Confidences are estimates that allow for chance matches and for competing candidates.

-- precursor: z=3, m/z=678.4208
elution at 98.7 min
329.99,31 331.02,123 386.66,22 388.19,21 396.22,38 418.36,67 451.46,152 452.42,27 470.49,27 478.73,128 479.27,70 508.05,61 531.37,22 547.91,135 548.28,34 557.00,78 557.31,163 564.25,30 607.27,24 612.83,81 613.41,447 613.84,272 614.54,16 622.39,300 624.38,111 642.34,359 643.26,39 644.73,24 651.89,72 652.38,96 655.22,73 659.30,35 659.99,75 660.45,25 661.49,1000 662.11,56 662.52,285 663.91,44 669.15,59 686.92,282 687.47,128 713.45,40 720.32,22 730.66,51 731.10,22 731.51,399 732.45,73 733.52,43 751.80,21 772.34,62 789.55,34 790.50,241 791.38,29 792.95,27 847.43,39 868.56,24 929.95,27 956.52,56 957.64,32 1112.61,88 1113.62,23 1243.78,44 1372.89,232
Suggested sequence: (tmtpro)-ILSIPQSSLEPLK(tmtpro) (confident)
Formula: C81[13C]14H163N17[15N]4O26
Explained intensity: 56%
Cleavages seen: 7 of 12
Neutral mass: 2032.241 Da
Residues whose order the peaks leave open: S3-I4, P5-Q6, S7-L9, P11-L12
What each peak is: 418.36 = b_1, 451.46 = y_1, 478.73 = b_6²⁺, 531.37 = b_2, 557.00 = b_8-H2O²⁺, 613.41 = b_9-H2O²⁺, 622.39 = b_9²⁺, 652.38 = y_9²⁺, 661.49 = y_3, 686.92 = b_10²⁺, 713.45 = b_4-H2O, 731.51 = b_4, 732.45 = b_4 iso1, 790.50 = y_4, 791.38 = y_4 iso1, 956.52 = b_6, 957.64 = b_6 iso1, 1112.61 = b_8-H2O, 1243.78 = b_9, 1372.89 = b_10

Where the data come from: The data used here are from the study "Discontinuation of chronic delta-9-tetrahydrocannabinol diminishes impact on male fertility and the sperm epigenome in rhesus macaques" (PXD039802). The sample derives from Macaca mulatta. Adult male rhesus macaques consumed daily THC edibles with stepwise dose increases, then stopped THC; each animal served as its own control. Seminal fluid was sampled before THC, at moderate and heavy THC doses, and after discontinuation, and compared by TMT quantitative proteomics. The sample: run type: fraction series; material: seminal fluid; mixed conditions: pre-THC, moderate THC, heavy THC and post-discontinuation samples plus pooled reference. Protein digestion was performed with trypsin. Acquisition instrument: Orbitrap Fusion. Fragment masses are of low resolution, good to about 0.5 m/z.